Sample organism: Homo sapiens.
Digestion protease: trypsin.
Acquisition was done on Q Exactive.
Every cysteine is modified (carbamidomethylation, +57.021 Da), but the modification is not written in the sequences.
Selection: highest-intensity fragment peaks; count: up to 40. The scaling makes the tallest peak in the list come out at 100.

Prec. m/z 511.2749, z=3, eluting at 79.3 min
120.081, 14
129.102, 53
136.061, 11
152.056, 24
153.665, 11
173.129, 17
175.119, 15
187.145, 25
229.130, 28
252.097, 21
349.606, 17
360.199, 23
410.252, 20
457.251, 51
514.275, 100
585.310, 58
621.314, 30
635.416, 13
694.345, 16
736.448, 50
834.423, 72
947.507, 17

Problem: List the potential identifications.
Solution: RAS[+79.9663]LLVGGLAGPGGAR
Estimated probability: 99%
Alternatives: none found

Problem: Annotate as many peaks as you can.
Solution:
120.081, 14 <none>
129.102, 53 <none>
136.061, 11 <none>
152.056, 24 <none>
153.665, 11 <none>
173.129, 17 <none>
175.119, 15 <y1>
187.145, 25 <none>
229.130, 28 <y5(2+)>
252.097, 21 <none>
349.606, 17 <none>
360.199, 23 <y4>
410.252, 20 <b4-H3PO4>
457.251, 51 <y5>
514.275, 100 <y6>
585.310, 58 <y7>
621.314, 30 <b5>
635.416, 13 <none>
694.345, 16 <none>
736.448, 50 <b8-H3PO4>
834.423, 72 <b8>
947.507, 17 <b9>